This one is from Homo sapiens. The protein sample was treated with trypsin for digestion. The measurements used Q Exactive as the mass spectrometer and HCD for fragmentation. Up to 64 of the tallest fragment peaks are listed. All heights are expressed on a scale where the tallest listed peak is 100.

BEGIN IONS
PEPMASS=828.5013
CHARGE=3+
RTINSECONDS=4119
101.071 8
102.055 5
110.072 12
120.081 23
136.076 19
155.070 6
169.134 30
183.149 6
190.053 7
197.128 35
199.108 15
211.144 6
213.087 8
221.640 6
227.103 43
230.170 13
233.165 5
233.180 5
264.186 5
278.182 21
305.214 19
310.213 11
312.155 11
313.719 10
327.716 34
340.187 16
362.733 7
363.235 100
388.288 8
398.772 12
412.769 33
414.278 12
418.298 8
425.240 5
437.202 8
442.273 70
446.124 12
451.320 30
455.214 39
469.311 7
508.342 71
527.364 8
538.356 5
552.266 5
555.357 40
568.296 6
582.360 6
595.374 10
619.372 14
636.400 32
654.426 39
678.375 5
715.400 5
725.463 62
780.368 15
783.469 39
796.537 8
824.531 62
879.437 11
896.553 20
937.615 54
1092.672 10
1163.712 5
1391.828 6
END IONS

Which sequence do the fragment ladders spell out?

The neutral mass is 2482.482 Da for the 3+ precursor at m/z 828.5013.

For the y series, read from the C-terminus and start from water plus a proton (19.018):
y1 451.320: +432.302 = K(+304.21)
y2 508.342: +57.022 = G
y3 636.400: +128.058 = Q
y4 783.469: +147.069 = F
y5 896.553: +113.084 = L/I
y7 1092.672: +196.119 = a gap that could be P + V
From the final y ion to the whole peptide (MH+): 1390.82 = an unresolved gap

In the b series, reading runs from the N-terminus and begins at a proton (1.007):
b1 442.273: +441.266 = H with the terminal +304.21
b2 555.357: +113.084 = L/I
b3 654.426: +99.069 = V
b4 725.463: +71.037 = A
b5 824.531: +99.068 = V
b6 937.615: +113.084 = L/I
b8 1163.712: +226.097 = a gap that could be E + P
b10 1391.828: +228.116 = a gap that could be D + L/I, or E + V

These steps get as far as (tmtpro)-HLVAVL<gap 226.097><gap 228.116><gap 196.119>LFQGK(tmtpro), leaving the gaps open. Any L could be I.

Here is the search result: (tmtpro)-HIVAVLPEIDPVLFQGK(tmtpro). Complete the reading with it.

- PE: calculated 226.095, observed 226.097
- ID: calculated 228.111, observed 228.116
- PV: calculated 196.121, observed 196.119
Peptide mass: 2482.481 Da (calculated).

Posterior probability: 0.99
Peak annotations:
- Q immonium, 101.071
- E immonium, 102.055
- H immonium, 110.072
- F immonium, 120.081
- internal-PV-CO, 169.134
- internal-LP-CO, 183.149
- internal-PV, 197.128
- internal-PE-CO, 199.108
- internal-LP, 211.144
- internal-DP, 213.087
- b1 2+, 221.640
- internal-PE, 227.103
- b2 2+, 278.182
- cleaved tag, 305.214
- internal-VLP, 310.213
- internal-DPV, 312.155
- b3 2+, 327.716
- internal-LPE, 340.187
- b4 2+, 363.235
- b5 2+, 412.769
- a1, 414.278
- internal-IDPV, 425.240
- b1, 442.273
- y1, 451.320
- internal-PEID, 455.214
- b6 2+, 469.311
- y2, 508.342
- a2, 527.364
- internal-PEIDP, 552.266
- b2, 555.357
- b8 2+, 582.360
- y3-NH3, 619.372
- y3, 636.400
- b3, 654.426
- b4, 725.463
- y4, 783.469
- a5, 796.537
- b5, 824.531
- y5, 896.553
- b6, 937.615
- y7, 1092.672
- b8, 1163.712
- b10, 1391.828